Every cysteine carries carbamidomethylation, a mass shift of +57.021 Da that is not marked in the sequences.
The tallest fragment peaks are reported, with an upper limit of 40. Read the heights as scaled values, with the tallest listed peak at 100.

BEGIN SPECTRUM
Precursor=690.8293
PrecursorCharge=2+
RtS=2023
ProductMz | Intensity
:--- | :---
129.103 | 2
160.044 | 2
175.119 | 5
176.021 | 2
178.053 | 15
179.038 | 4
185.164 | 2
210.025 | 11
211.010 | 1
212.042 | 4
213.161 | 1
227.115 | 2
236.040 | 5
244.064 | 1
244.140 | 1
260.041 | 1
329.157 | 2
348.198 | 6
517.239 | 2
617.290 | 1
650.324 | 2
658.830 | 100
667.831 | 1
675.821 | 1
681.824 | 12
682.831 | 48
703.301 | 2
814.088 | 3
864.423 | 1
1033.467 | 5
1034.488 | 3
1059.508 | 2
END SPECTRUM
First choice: SRSGEGEVSGLM[+15.9949]R (confidence 0.90)
Chemical formula: C53H93N19O22S; Precursor mass error: -1.7 ppm; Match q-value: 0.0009; Neutral mass: 1379.644 Da
Assigned peaks: y1 = 175.119, b2-17 = 227.115, b2 = 244.140, b5 = 517.239, precursor-64^2+ = 658.830, precursor-18^2+ = 681.824, b7 = 703.301, y8 = 864.423, y10-17 = 1033.467, b11 = 1059.508

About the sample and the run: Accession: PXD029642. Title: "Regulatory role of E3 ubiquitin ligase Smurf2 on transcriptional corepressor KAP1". Derived from Homo sapiens. Experimental condition: strain: HEK293T; material: cells; genotype: FLAG-KAP1 overexpression. Proteolytic enzyme: trypsin. Which instrument and fragmentation? Q Exactive and HCD.